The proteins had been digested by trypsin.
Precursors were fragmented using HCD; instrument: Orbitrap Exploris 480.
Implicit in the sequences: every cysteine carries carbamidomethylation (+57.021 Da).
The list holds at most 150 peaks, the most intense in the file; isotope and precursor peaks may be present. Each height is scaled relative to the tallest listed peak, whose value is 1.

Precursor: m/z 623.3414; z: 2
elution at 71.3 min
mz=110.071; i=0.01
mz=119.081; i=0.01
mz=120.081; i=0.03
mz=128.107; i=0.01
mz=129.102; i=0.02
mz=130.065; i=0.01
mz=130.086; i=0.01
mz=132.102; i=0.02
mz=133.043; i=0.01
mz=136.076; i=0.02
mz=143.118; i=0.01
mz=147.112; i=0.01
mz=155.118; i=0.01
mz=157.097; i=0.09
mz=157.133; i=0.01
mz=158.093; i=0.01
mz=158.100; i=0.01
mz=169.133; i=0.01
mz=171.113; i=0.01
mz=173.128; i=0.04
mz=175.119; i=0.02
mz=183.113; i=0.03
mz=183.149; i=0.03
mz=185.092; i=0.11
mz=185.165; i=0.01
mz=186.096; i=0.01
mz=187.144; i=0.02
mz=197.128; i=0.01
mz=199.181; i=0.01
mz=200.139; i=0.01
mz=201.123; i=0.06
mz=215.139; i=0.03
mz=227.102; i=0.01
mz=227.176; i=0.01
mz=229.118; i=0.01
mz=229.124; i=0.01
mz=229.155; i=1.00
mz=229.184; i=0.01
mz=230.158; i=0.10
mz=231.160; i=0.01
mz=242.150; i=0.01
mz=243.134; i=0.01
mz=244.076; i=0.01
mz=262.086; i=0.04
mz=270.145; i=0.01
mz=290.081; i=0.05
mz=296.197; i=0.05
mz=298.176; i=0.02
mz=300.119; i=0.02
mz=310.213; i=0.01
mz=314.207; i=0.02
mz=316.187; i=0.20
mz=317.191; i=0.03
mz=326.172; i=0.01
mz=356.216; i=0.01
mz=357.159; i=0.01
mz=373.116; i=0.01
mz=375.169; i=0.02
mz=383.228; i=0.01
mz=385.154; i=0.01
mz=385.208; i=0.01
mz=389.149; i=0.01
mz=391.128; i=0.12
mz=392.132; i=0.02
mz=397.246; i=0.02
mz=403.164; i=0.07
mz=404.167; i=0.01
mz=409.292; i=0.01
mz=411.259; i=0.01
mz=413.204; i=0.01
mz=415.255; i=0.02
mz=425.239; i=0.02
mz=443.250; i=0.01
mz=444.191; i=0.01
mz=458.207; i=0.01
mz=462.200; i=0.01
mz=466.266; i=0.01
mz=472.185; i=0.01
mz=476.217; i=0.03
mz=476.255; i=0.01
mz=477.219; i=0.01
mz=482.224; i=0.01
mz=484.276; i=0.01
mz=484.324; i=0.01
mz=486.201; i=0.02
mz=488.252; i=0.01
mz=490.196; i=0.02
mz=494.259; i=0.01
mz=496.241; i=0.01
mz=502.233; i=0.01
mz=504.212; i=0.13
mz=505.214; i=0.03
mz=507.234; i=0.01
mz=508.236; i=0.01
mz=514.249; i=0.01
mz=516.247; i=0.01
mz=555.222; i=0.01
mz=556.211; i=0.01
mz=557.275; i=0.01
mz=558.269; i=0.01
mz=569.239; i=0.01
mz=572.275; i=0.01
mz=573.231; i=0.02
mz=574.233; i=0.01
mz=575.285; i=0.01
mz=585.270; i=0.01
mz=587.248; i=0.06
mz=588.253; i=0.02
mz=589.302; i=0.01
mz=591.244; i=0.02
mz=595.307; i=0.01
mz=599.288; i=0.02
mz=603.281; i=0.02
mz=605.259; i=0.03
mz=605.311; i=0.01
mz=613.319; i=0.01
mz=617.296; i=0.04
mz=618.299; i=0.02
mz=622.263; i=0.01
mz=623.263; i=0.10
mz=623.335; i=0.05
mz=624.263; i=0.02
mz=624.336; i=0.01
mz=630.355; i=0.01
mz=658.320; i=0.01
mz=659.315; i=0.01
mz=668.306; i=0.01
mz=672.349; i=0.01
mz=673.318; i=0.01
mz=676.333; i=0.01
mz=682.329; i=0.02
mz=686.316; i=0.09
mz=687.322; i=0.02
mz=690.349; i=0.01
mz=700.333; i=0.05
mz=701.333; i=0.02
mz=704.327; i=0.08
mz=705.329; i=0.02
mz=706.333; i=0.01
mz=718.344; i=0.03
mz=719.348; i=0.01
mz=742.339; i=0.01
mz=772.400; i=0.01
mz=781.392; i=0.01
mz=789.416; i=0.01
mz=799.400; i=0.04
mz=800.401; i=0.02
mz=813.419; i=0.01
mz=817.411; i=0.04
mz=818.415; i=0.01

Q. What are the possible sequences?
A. VTITCEIISPI
Certainty: high, 99%
Close rivals: none in contention

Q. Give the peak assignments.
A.
132.102	y1+
133.043	immonium C(cam)
157.097	internal-SP-CO
158.100	internal-SP-CO isotope
173.128	a2+
183.113	b2-H2O+
185.092	internal-SP
186.096	internal-SP isotope
187.144	internal-TI-CO
197.128	internal-TI-H2O
199.181	internal-II-CO
201.123	b2+
215.139	internal-TI
227.176	internal-II
229.155	y2+
230.158	y2+ isotope
231.160	y2+ 2nd isotope
243.134	internal-EI
244.076	internal-TC-H2O
262.086	internal-TC
290.081	internal-CE
296.197	b3-H2O+
298.176	y3-H2O+
314.207	b3+
316.187	y3+
317.191	y3+ isotope
356.216	internal-EII
357.159	internal-ITC-H2O
373.116	internal-TCE-H2O
375.169	internal-ITC
385.154	internal-CEI-H2O
391.128	internal-TCE
392.132	internal-TCE isotope
397.246	b4-H2O+
403.164	internal-CEI
404.167	internal-CEI isotope
411.259	y4-H2O+
415.255	b4+
443.250	internal-EIIS
476.217	internal-TITC
477.219	internal-TITC isotope
504.212	internal-ITCE
505.214	internal-ITCE isotope
516.247	internal-CEII
557.275	b5-H2O+
575.285	b5+
676.333	a6+
686.316	b6-H2O+
687.322	b6-H2O+ isotope
704.327	b6+
705.329	b6+ isotope
706.333	b6+ 2nd isotope
789.416	a7+
799.400	b7-H2O+
800.401	b7-H2O+ isotope
813.419	y7-H2O+
817.411	b7+
818.415	b7+ isotope

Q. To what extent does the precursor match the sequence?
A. The expected m/z is 623.3416, making the error -0.3 ppm.

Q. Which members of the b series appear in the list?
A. b2, b3, b4, b5, b6 and b7.